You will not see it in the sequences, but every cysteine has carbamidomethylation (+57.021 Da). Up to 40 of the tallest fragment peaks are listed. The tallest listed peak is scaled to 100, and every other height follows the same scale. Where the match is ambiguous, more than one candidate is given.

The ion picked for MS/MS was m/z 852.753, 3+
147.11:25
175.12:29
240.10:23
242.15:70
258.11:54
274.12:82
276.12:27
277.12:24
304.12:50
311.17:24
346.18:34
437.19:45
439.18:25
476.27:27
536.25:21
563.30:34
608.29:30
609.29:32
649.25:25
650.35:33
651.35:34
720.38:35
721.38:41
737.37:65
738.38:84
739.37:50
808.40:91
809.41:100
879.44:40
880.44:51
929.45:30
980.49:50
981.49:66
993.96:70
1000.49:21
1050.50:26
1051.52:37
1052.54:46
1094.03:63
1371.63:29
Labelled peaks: 175.12 (y1), 242.15 (b3), 720.38 (y6-H2O), 929.45 (y16++), 993.96 (y17++), 1000.49 (y8), 1050.50 (y18++), 1052.54 (b11-H2O), 1094.03 (y19++)
Likeliest peptide: AGLQSLEASGRLEDEFDMFALTR
How sure: 0.90
Modified residues: none
Intensity explained: 22%
Protein: Target of myb1 membrane trafficking protein (TOM1, A0A3Q1MAL1)
Position in protein: 351-373
Taxon: Bos taurus
Residues the ladder does not order: A1-L3, A8-E15, F16-T22

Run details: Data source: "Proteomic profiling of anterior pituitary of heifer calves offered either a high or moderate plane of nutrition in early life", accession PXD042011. The sample material stems from Bos taurus. Recorded for this sample: material: anterior pituitary; time: 21 weeks of age. The proteins were cleaved with trypsin. Instrument = Q Exactive HF; fragmentation = HCD.